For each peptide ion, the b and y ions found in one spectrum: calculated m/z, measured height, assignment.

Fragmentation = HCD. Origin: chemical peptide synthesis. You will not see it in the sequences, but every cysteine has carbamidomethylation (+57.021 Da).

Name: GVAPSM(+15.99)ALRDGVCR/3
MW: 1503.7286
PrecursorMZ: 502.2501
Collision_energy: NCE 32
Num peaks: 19
157.097 642 b2
175.119 80 y1
228.134 115 b3
335.150 15 y2
381.687 17 y6++
434.218 7 y3
438.229 34 y7++
473.748 102 y8++
491.239 161 y4
536.266 6 b11++
547.266 138 y9++
585.800 6 b12++
590.782 570 y10++
606.266 36 y5
639.308 999 y11++
665.816 27 b13++
674.827 601 y12++
875.452 5 y7
1014.504 5 b10

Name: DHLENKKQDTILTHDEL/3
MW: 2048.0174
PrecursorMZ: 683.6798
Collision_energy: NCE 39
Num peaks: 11
132.102 78 y1
253.093 999 b2
366.177 189 b3
495.220 85 b4
497.259 21 b8++
513.230 127 y4
609.263 22 b5
614.278 52 y5
727.362 24 y6
737.358 26 b6
768.904 30 b13++

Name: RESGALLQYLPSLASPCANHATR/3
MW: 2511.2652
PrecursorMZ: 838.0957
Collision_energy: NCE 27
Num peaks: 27
175.119 458 y1
364.208 210 b7++
428.238 272 b8++
463.717 483 y8++
501.242 104 b5
507.233 236 y9++
509.769 382 b9++
566.311 203 b10++
598.306 129 y5
614.326 292 b6
658.354 95 b12++
691.336 625 y13++
727.410 191 b7
747.878 130 y14++
829.409 199 y15++
855.468 752 b8
893.439 96 y16++
926.426 826 y8
1006.523 236 y18++
1013.458 521 y9
1018.532 699 b9
1083.542 776 b20++
1084.495 379 y10
1131.616 999 b10
1284.611 95 y12
1381.664 874 y13
1499.822 86 b14

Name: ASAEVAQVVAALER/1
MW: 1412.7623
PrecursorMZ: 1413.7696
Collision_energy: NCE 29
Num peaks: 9
175.119 999 y1
529.262 247 b6
657.320 373 b7
756.389 617 b8
757.457 209 y7
855.457 475 b9
926.494 354 b10
997.531 218 b11
1055.621 805 y10

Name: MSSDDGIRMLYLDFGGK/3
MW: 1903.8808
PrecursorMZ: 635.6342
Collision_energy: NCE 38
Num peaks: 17
147.113 376 y1
204.134 612 y2
219.080 197 b2
261.156 894 y3
408.224 999 y4
523.251 241 y5
636.335 174 y6
685.368 235 y12++
742.882 127 y13++
799.398 127 y7
800.395 103 y14++
843.911 131 y15++
862.372 63 b8
887.427 228 y16++
912.483 22 y8
1043.523 52 y9
1199.624 22 y10

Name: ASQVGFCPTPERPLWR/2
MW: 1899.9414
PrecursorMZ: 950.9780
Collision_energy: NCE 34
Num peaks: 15
175.119 999 y1
287.135 387 b3
386.203 97 b4
571.335 610 y4
576.320 192 y9++
656.335 190 y10++
727.436 329 y5
729.869 131 y11++
758.380 308 y12++
807.914 120 y13++
871.943 136 y14++
953.532 149 y7
1151.632 173 y9
1330.621 156 b12
1726.837 225 b15

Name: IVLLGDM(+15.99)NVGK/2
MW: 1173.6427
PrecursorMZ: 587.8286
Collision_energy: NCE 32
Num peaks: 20
147.113 38 y1
204.134 70 y2
213.160 999 b2
303.203 27 y3
326.244 290 b3
368.668 4 y7++
417.246 32 y4
425.210 92 y8++
439.328 15 b4
481.752 41 y9++
531.287 6 y10++
564.281 86 y5
679.308 56 y6
736.329 607 y7
758.412 6 b7
849.413 350 y8
872.455 5 b8
962.498 501 y9
971.523 5 b9
1061.566 44 y10